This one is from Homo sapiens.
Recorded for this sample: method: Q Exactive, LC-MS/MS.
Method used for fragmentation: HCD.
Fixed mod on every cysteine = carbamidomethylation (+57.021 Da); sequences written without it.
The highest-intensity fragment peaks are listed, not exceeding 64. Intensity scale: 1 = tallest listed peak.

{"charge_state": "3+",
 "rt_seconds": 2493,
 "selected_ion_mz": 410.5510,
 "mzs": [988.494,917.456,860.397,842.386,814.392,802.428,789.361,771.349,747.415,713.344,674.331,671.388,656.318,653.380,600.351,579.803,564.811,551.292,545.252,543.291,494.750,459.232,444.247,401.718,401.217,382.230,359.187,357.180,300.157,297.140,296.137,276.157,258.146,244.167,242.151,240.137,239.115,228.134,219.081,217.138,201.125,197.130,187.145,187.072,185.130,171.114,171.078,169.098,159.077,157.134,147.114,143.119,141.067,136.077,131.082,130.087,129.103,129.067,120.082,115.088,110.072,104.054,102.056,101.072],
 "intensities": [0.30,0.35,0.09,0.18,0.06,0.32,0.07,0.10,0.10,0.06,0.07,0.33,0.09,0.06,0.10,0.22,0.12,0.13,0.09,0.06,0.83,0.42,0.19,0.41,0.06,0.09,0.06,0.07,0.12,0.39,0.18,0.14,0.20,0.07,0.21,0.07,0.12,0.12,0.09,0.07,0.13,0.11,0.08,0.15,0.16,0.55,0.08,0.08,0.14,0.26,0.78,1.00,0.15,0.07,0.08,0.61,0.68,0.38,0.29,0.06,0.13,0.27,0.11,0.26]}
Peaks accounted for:
ion	m/z
a2	101.072
imm. E	102.056
imm. M	104.054
b2	129.067
y1-H2O	129.103
y1-NH3	130.087
int GL-CO	143.119
y1	147.114
int LA-CO	157.134
int AD-CO	159.077
int PA	169.098
int GL	171.114
int LA	185.130
int AD	187.072
b3	242.151
y2-H2O	258.146
y2	276.157
int LAD	300.157
int GLAD	357.180
int MAR	359.187
y7²⁺	401.718
y4	444.247
y8²⁺	459.232
y9²⁺	494.750
y10²⁺	551.292
y11²⁺	579.803
y5	600.351
y6-H2O	653.380
y6	671.388
y7	802.428
y8	917.456
y9	988.494
Call: AGLADMARPAEK 0.99
Mods: none
Calculated monoisotopic mass: 1228.6234 Da
Organism: Homo sapiens
Precursor neutral mass: 1228.631 Da
Stretches of unproven order: P9-A10